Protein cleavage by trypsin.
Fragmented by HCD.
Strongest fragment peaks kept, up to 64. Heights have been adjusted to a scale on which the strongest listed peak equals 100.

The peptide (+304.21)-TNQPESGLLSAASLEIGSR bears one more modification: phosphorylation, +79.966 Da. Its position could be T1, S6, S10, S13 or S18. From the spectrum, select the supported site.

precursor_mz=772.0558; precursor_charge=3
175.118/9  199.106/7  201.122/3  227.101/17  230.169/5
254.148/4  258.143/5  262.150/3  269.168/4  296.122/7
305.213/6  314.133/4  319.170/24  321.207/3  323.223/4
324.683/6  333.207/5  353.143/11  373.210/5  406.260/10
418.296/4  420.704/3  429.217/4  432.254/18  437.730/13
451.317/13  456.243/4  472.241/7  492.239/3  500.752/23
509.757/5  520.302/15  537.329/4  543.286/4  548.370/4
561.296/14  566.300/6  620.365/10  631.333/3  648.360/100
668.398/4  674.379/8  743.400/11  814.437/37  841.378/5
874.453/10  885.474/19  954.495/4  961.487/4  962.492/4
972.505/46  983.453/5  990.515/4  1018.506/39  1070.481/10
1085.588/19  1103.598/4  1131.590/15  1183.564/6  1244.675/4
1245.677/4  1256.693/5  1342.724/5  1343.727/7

The site is S13, and the peptide is written (+304.21)-TNQPESGLLSAAS(+79.97)LEIGSR. y7 at 841.378 and y9 at 983.453 can be explained by S13 but not by S10. Checked against y3 at 319.170, y4 at 432.254 and y5 at 561.296: S13 fits, no fit for S18. The ion evidence from b7 at 1018.506, y10 at 1070.481 and b8 at 1131.590 matches a modified S13 and not a modification on S6.

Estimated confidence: high
Annotation:
175.118: y1
199.106: int(PE-CO)
201.122: int(LS)
227.101: int(PE)
258.143: int(SGL)
262.150: y2
296.122: int(PES-H2O)
305.213: cleaved tag
314.133: int(PES)
319.170: y3
406.260: b1
432.254: y4
520.302: b2
543.286: y5-H2O
561.296: y5
620.365: a3
631.333: b3-NH3
648.360: b3
674.379: y6
743.400: y7-H3PO4
814.437: y8-H3PO4
841.378: y7
874.453: b5
885.474: y9-H3PO4
961.487: b6
962.492: b6 isotope
972.505: y10-H3PO4
983.453: y9
990.515: a7
1018.506: b7
1070.481: y10
1085.588: y11-H3PO4
1103.598: a8
1131.590: b8
1183.564: y11
1244.675: b9
1245.677: b9 isotope
1342.724: y14-H3PO4
1343.727: y14-H3PO4 isotope